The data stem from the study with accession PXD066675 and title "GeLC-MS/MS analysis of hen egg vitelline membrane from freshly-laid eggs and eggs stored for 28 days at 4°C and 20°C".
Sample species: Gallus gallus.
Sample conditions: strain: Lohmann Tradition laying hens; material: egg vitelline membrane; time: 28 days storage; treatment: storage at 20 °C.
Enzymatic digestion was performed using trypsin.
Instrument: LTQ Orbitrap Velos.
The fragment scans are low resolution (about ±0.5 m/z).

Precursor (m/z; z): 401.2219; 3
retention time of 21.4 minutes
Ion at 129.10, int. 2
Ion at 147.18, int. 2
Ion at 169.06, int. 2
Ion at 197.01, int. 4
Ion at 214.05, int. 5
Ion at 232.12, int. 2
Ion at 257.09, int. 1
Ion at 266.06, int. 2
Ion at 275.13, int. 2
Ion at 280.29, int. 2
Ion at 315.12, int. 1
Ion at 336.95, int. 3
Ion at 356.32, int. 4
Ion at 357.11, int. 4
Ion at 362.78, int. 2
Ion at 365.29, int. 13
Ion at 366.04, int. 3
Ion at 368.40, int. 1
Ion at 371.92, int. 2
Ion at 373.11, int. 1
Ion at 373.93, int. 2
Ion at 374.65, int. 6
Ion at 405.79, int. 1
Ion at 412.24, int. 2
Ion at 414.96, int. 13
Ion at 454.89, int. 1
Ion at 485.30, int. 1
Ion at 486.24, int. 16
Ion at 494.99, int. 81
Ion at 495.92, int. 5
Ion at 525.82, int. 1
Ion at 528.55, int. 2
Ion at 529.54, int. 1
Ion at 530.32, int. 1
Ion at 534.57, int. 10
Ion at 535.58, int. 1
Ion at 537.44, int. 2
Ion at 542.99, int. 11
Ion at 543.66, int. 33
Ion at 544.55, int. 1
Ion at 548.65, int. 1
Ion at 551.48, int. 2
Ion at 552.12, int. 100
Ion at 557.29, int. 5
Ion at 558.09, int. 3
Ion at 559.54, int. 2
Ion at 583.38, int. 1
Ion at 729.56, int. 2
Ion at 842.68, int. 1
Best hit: VNC[Carbamidomethyl]VGLFHKK
ID confidence: 0.99
Calculated mass: 1200.6437 Da; Matched intensity: 69%; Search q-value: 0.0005; Protein match: Chicken beta-microseminoprotein-like 3 (A0A8M0FGD4); Precursor neutral mass: 1200.644 Da; Residues whose order the peaks leave open: H8-K9
Explained peaks: 552.12 y9++ | 494.99 y8++ | 486.24 y8-H2O++ or y8-NH3++ | 414.96 y7++ | 365.29 y6++ | 542.99 y9-H2O++ | 214.05 b2+ | 336.95 y5++ | 280.29 y4++ | 729.56 y6+ | 528.55 b9++ | 559.54 y4+ | 412.24 y3+